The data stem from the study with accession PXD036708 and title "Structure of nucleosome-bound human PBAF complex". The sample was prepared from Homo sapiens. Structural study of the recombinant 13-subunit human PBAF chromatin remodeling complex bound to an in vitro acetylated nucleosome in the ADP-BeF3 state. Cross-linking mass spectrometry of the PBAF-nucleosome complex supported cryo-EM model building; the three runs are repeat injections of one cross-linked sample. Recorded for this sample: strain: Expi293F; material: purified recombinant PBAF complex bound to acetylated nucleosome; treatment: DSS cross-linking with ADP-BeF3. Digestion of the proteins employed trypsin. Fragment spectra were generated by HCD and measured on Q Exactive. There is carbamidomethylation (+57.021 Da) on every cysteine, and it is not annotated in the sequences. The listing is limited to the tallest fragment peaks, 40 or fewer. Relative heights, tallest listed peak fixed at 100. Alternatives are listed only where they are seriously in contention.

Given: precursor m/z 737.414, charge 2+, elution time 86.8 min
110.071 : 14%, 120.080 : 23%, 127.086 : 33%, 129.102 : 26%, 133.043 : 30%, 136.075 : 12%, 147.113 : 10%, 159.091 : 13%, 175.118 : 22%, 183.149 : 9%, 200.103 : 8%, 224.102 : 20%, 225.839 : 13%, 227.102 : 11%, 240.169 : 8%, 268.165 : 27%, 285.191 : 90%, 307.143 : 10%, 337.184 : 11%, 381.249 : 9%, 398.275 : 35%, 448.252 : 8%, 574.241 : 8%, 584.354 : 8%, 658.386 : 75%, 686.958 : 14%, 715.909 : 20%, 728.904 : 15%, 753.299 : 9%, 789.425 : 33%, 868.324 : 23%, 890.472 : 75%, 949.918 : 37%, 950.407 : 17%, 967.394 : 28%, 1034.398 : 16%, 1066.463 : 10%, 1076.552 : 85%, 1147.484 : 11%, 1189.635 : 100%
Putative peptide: (+43.01)-IKLWTMPISSVR, probability 0.70 or IK(+43.01)LWTMPISSVR, probability 0.20
Too few site-determining ions to place the modification firmly.
From protein: Protein polybromo-1 (PBRM1, Q86U86) | Organism: Homo sapiens
Assigned peaks under the best match:
110.071 : 14% = none, 120.080 : 23% = none, 127.086 : 33% = none, 129.102 : 26% = a1, 133.043 : 30% = none, 136.075 : 12% = none, 147.113 : 10% = none, 159.091 : 13% = imm(W), 175.118 : 22% = y1, 183.149 : 9% = none, 200.103 : 8% = none, 224.102 : 20% = none, 225.839 : 13% = none, 227.102 : 11% = none, 240.169 : 8% = none, 268.165 : 27% = b2-NH3, 285.191 : 90% = b2, 307.143 : 10% = none, 337.184 : 11% = none, 381.249 : 9% = b3-NH3, 398.275 : 35% = b3, 448.252 : 8% = y4, 574.241 : 8% = none, 584.354 : 8% = b4, 658.386 : 75% = y6, 686.958 : 14% = none, 715.909 : 20% = none, 728.904 : 15% = parent-NH3²⁺, 753.299 : 9% = none, 789.425 : 33% = y7, 868.324 : 23% = none, 890.472 : 75% = y8, 949.918 : 37% = none, 950.407 : 17% = none, 967.394 : 28% = none, 1034.398 : 16% = none, 1066.463 : 10% = none, 1076.552 : 85% = y9, 1147.484 : 11% = none, 1189.635 : 100% = y10